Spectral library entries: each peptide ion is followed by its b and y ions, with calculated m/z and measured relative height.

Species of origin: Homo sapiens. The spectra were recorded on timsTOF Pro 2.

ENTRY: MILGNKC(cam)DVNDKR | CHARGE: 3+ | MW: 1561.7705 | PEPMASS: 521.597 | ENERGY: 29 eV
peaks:
906.4098  0.161 (y7)
746.3792  0.436 (y6)
659.8303  0.968 (y11^2)
631.3522  1.000 (y5)
532.2838  0.726 (y4)
418.2408  0.855 (y3)
303.2139  0.371 (y2)
//

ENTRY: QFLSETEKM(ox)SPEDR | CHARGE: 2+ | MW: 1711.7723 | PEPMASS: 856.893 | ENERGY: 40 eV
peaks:
1324.5685  0.541 (y11)
1237.5365  0.297 (y10)
1197.5457  0.176 (b10)
1110.5135  0.338 (b9)
1108.4939  0.189 (y9)
1007.4462  0.311 (y8)
878.4036  0.392 (y7)
750.3087  0.608 (y6)
605.2930  1.000 (b5)
603.2733  0.284 (y5)
516.2413  0.648 (y4)
476.2504  0.135 (b4)
419.1885  0.838 (y3)
389.2183  0.959 (b3)
290.1459  0.878 (y2)
276.1343  0.852 (b2)
//

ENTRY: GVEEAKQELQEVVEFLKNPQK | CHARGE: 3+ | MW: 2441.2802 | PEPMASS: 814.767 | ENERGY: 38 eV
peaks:
1568.7803  0.067 (b14)
1439.7377  0.520 (b13)
1340.6692  0.067 (b12)
1241.6008  0.280 (b11)
1201.6940  0.067 (y10)
1148.5946  0.173 (b20^2)
1143.6024  0.313 (y19^2)
1112.5582  0.173 (b10)
1102.6255  0.440 (y9)
1036.0389  0.153 (b18^2)
1003.5571  0.173 (y8)
984.4996  0.153 (b9)
979.0413  0.320 (y16^2)
979.0175  0.547 (b17^2)
914.9938  0.233 (y15^2)
874.5145  0.387 (y7)
871.4156  0.173 (b8)
850.9645  0.307 (y14^2)
729.9012  0.447 (y12^2)
727.4461  0.300 (y6)
720.3724  0.153 (b13^2)
670.8383  0.153 (b12^2)
621.3041  1.000 (b11^2)
614.3621  0.180 (y5)
601.3506  0.140 (y10^2)
551.8164  0.327 (y9^2)
502.2822  0.280 (y8^2)
492.7535  0.327 (b9^2)
486.2671  0.247 (y4)
486.2195  0.293 (b5)
437.7609  0.520 (y7^2)
436.2114  0.353 (b8^2)
415.1823  0.227 (b4)
372.2242  0.267 (y3)
286.1397  0.153 (b3)
//

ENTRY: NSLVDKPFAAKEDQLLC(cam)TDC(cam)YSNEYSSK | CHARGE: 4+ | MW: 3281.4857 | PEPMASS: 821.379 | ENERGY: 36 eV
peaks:
1656.8591  0.096 (b15)
1513.5570  0.088 (y12)
1400.1337  0.281 (b24^2)
1353.5264  0.667 (y11)
1278.5909  0.790 (b22^2)
1252.4786  0.404 (y10)
1171.6470  0.228 (b11)
1155.9963  0.088 (y19^2)
1153.5432  0.465 (b20^2)
1137.4517  0.412 (y9)
1073.5278  0.430 (b19^2)
1056.4303  0.254 (y17^2)
1043.5520  0.193 (b10)
1016.0144  0.088 (b18^2)
977.4211  0.518 (y8)
972.5149  0.377 (b9)
965.4906  0.693 (b17^2)
934.3955  0.421 (y15^2)
901.4778  0.246 (b8)
885.4753  1.000 (b16^2)
828.9332  0.631 (b15^2)
814.3577  0.710 (y7)
772.3912  0.465 (b14^2)
757.2821  0.368 (y12^2)
754.4094  0.526 (b7)
727.3257  0.395 (y6)
708.3619  0.649 (b13^2)
677.2668  0.553 (y11^2)
657.3566  0.202 (b6)
650.8484  0.377 (b12^2)
613.2828  0.509 (y5)
569.2295  0.912 (y9^2)
529.2617  0.088 (b5)
489.2142  0.228 (y8^2)
484.2402  0.833 (y4)
451.2425  0.368 (b8^2)
414.2347  0.456 (b4)
321.1768  0.825 (y3)
315.1663  0.833 (b3)
234.1448  0.825 (y2)
202.0822  0.579 (b2)
//

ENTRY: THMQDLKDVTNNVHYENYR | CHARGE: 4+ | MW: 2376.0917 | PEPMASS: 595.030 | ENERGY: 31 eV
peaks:
1496.7162  0.090 (b13)
1408.6604  0.086 (y11)
1208.5443  0.037 (y9)
1169.5619  0.124 (b10)
1094.5013  0.165 (y8)
1069.9999  0.262 (y17^2)
1068.5143  0.041 (b9)
1004.4796  0.232 (y16^2)
980.4584  0.124 (y7)
969.4459  0.079 (b8)
963.4442  0.037 (b16^2)
882.9368  0.206 (y14^2)
881.3900  0.633 (y6)
826.3948  0.116 (y13^2)
762.3473  0.288 (y12^2)
748.8618  0.086 (b13^2)
744.3311  1.000 (y5)
726.3239  0.225 (b6)
704.8339  0.191 (y11^2)
699.3275  0.120 (b12^2)
655.2996  0.214 (y10^2)
642.3061  0.097 (b11^2)
613.2399  0.738 (b5)
604.7758  0.285 (y9^2)
585.2846  0.154 (b10^2)
581.2678  0.798 (y4)
547.7543  0.183 (y8^2)
498.2129  0.318 (b4)
490.7329  0.270 (y7^2)
485.2266  0.453 (b8^2)
452.2252  0.277 (y3)
441.1987  0.367 (y6^2)
427.7131  0.191 (b7^2)
372.6692  0.202 (y5^2)
370.1544  0.367 (b3)
338.1823  0.150 (y2)
239.1139  0.389 (b2)
//

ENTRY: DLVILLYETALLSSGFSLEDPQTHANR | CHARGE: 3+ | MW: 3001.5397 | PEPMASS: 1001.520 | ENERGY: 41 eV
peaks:
1645.7565  0.214 (y15)
1558.7245  0.125 (y14)
1471.6924  0.068 (y13)
1387.7216  0.260 (y25^2)
1357.7977  0.328 (b12)
1338.1874  0.323 (y24^2)
1281.6454  0.255 (y23^2)
1267.6025  0.057 (y11)
1244.7136  0.052 (b11)
1225.1034  0.318 (y22^2)
1180.5706  0.354 (y10)
1168.5613  0.297 (y21^2)
1087.0297  0.474 (y20^2)
1067.4865  0.156 (y9)
1060.5925  0.068 (b9)
1022.5084  0.271 (y19^2)
971.9845  0.188 (y18^2)
959.5448  0.068 (b8)
938.4438  0.458 (y8)
936.4659  0.208 (y17^2)
879.9239  0.266 (y16^2)
830.5022  0.172 (b7)
823.4169  0.229 (y7)
823.3819  0.156 (y15^2)
779.8658  0.219 (y14^2)
736.3499  0.297 (y13^2)
726.3641  0.135 (y6)
707.8391  0.115 (y12^2)
667.4389  0.260 (b6)
634.3049  0.260 (y11^2)
598.3056  0.443 (y5)
554.3548  1.000 (b5)
497.2579  0.286 (y4)
469.7256  0.307 (y8^2)
441.2708  1.000 (b4)
412.2121  0.266 (y7^2)
360.1990  0.224 (y3)
328.1867  0.771 (b3)
289.1619  0.057 (y2)
229.1183  0.052 (b2)
//

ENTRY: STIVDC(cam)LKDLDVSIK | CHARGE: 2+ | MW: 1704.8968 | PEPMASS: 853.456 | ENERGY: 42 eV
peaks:
1446.7145  0.607 (b13)
1404.7402  0.236 (y12)
1359.6825  0.157 (b12)
1305.6719  0.978 (y11)
1260.6140  0.506 (b11)
1190.6449  0.562 (y10)
1145.5870  0.764 (b10)
1032.5031  0.506 (b9)
1030.6143  0.112 (y9)
917.5302  0.494 (y8)
917.4761  0.326 (b8)
789.4352  0.337 (y7)
789.3811  0.124 (b7)
676.2971  0.259 (b6)
674.4083  0.933 (y6)
561.3243  0.135 (y5)
516.2664  0.247 (b5)
446.2973  0.966 (y4)
401.2395  0.528 (b4)
347.2289  1.000 (y3)
302.1711  0.303 (b3)
//

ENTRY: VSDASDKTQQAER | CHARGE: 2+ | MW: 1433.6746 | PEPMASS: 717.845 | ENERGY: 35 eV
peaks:
1131.5277  0.175 (b11)
1062.5175  0.912 (y9)
1060.4906  0.175 (b10)
860.4584  0.404 (y7)
732.3635  0.772 (y6)
631.3158  1.000 (y5)
460.2038  0.947 (b5)
375.1987  0.193 (y3)
//